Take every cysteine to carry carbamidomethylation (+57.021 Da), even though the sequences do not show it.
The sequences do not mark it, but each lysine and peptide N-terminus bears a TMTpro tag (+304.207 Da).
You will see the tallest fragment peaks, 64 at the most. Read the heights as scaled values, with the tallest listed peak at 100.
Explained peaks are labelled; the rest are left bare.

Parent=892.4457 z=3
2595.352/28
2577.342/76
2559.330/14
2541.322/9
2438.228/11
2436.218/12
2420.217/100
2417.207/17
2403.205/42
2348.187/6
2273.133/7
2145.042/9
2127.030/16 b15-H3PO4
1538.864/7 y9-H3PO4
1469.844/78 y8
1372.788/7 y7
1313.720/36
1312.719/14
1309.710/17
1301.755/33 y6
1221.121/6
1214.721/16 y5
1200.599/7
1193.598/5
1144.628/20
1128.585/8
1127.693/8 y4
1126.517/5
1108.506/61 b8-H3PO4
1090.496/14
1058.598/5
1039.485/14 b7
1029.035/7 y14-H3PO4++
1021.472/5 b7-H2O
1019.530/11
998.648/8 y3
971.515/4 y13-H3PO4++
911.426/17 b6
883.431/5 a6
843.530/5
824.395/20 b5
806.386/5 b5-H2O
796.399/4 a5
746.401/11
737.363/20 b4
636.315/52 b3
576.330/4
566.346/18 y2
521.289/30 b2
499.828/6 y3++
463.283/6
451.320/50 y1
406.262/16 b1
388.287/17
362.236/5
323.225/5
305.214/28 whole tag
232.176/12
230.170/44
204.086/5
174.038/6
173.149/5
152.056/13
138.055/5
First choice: TDDTSSQS[Phospho]PASSEKDK
Chance of being right: 0.99
PTMs: phosphorylation on S8
Theoretical neutral mass: 2674.3156 Da
Mass error: -0.1 ppm
Intensity explained: 46%
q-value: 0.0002
Precursor neutral mass: 2674.315 Da

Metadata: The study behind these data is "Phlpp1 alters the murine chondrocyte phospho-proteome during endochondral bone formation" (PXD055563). The material is from Mus musculus. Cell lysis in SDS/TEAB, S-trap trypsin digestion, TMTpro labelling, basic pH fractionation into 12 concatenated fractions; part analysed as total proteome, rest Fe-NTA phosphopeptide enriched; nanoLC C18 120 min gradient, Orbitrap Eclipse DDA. The sample: material: chondrocytes; extract: phosphopeptide enriched (Fe-NTA); fraction: 03. Digestion protease: trypsin.